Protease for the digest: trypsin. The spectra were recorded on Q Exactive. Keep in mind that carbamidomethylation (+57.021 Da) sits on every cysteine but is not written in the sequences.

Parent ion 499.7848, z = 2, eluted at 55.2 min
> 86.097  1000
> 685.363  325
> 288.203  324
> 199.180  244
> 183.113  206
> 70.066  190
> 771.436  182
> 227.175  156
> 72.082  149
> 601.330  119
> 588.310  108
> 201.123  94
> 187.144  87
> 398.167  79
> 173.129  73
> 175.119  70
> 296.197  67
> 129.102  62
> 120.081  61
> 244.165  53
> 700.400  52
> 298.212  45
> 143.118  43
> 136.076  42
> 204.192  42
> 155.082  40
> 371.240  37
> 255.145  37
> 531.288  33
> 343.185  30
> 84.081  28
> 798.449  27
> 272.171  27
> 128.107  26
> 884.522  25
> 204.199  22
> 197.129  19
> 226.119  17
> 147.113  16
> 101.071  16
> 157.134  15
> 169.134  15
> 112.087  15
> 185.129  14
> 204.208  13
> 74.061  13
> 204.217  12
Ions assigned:
ion	m/z
y1 +R	175.119
y2 +I	288.203
y5 +AGD	531.288
y6 +G	588.310
y7 +P	685.363
y7(2+)	343.185
y8 +L	798.449
b2 +VT	201.123
b2-H2O	183.113
b3-H2O	296.197
a2	173.129
int(PG)	155.082
int(PGA)	226.119
int(PGAGD)	398.167
Imm-P	70.066
Imm-V	72.082
Imm-T	74.061
Imm-L/I	86.097
Imm-R-NH3	112.087
Proposed sequence: VTLPGAGDIR [0.99]
Modifications: none
Monoisotopic mass: 997.5556 Da
Error: -0.6 ppm
Matched intensity: 65%
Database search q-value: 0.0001
Measured neutral mass: 997.555 Da
Stretches of unproven order: V1-T2, A6-D8